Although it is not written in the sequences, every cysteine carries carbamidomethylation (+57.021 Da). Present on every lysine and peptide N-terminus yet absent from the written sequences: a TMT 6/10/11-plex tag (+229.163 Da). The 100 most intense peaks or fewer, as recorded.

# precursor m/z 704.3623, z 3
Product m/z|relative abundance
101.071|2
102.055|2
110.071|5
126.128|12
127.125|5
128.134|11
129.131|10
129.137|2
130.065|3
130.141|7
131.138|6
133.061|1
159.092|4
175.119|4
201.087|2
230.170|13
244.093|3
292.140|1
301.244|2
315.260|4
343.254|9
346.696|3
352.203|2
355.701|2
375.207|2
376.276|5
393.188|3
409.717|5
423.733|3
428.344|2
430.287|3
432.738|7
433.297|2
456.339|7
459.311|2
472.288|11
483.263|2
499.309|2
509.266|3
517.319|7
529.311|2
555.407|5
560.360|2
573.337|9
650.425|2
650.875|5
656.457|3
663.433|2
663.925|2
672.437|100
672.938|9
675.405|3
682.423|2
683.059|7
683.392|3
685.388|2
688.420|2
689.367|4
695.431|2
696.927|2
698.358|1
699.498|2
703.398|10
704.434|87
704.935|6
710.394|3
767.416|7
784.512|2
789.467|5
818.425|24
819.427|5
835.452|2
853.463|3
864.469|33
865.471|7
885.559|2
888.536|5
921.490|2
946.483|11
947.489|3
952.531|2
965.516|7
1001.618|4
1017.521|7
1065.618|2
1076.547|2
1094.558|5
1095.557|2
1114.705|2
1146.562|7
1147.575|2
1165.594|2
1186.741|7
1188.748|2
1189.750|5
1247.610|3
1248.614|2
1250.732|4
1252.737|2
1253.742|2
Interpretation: LSSWDQAETPGHTPSLR, 99%
Modified residues: only the fixed ones | Formula: C89[13C]4H144N25[15N]O30 | Mass error: +0.2 ppm | Backbone bonds with an ion: 13 of 16 | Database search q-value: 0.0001 | Protein match: Splicing factor 3b subunit 1 (SF3B1, A0ABI7YAB4) | Organism: Felis catus | Order taken from the database: W4-D5, P14-L16
Ion assignments:
* 175.119 = y1
* 472.288 = y4
* 573.337 = y5
* 710.394 = y6
* 355.701 = y6(2+)
* 767.416 = y7
* 864.469 = y8
* 432.738 = y8(2+)
* 965.516 = y9
* 483.263 = y9(2+)
* 1094.558 = y10
* 1165.594 = y11
* 343.254 = b1
* 430.287 = b2
* 517.319 = b3
* 818.425 = b5
* 946.483 = b6
* 1017.521 = b7
* 1146.562 = b8
* 1247.610 = b9
* 346.696 = y6-18(2+)
* 375.207 = y7-18(2+)
* 423.733 = y8-18(2+)
* 1076.547 = y10-18
* 499.309 = b3-18
* 685.388 = b4-18
* 315.260 = a1
* 698.358 = prec-18(3+)
* 201.087 = internal AE
* 244.093 = internal DQ
* 292.140 = internal PGH
* 393.188 = internal TPGH
* 101.071 = immonium Q
* 102.055 = immonium E
* 110.071 = immonium H
* 159.092 = immonium W
* 230.170 = whole tag
* 126.128 = reporter ion
* 127.125 = reporter ion
* 128.134 = reporter ion
* 129.131 = reporter ion
* 129.137 = reporter ion
* 130.141 = reporter ion
* 131.138 = reporter ion
* 819.427 = b5 M+1
* 865.471 = y8 M+1
* 947.489 = b6 M+1
* 1095.557 = y10 M+1
* 1147.575 = b8 M+1
* 1248.614 = b9 M+1

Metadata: The sample under study is from Felis catus. Conditions of this sample: material: kidney medulla. Peptides were produced with trypsin as the protease. Note that the instrument was Orbitrap Fusion Lumos.